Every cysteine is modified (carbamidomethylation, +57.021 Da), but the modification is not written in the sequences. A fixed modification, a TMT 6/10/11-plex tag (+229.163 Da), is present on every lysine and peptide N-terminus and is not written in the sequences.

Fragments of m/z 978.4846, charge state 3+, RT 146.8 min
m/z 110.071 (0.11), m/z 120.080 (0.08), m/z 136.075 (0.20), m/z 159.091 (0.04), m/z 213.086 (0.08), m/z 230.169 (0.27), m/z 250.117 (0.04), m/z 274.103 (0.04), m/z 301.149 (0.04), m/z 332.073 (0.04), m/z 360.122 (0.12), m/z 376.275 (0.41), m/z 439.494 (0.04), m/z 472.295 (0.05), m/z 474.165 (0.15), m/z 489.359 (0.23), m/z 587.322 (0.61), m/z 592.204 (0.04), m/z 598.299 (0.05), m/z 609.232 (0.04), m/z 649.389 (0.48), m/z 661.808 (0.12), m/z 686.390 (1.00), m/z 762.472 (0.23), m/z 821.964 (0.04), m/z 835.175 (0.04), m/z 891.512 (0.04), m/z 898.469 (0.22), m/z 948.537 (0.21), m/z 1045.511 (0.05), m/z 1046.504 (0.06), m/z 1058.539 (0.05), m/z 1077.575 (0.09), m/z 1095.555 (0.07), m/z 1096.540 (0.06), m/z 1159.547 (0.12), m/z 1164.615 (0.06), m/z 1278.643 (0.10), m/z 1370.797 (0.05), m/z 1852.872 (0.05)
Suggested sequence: LEDVPDM[+15.9949]NYFSVNSEGEICIK 99%
Modifications: oxidation on M7; Calculated mass: 2932.4240 Da; Mass error: +2.7 ppm; Share of listed intensity explained: 85%; Species: Felis catus; Precursor neutral mass: 2932.432 Da; Order not fixed by the main ion series: L1-E2, P5-D6, Y9-V12
Labelled peaks: y1 (376.275), y2 (489.359), y3 (649.389), y4 (762.472), y5 (891.512), y6 (948.537), y7 (1077.575), y8 (1164.615), y9 (1278.643), b2 (472.295), b3 (587.322), b4 (686.390), b6 (898.469), b7 (1045.511), b8 (1159.547), b8-CH4SO (1095.555), int. PD (213.086), int. SEG (274.103), int. SVN (301.149), int. PDM[+15.9949] (360.122), int. PDM[+15.9949]N (474.165), immonium F (120.080), immonium Y (136.075), intact tag (230.169)

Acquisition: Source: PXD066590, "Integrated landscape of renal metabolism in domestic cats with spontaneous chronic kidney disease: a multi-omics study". Sample: Felis catus. Recorded for this sample: material: kidney cortex. Proteolysis: trypsin. The measurements were made on Orbitrap Fusion Lumos.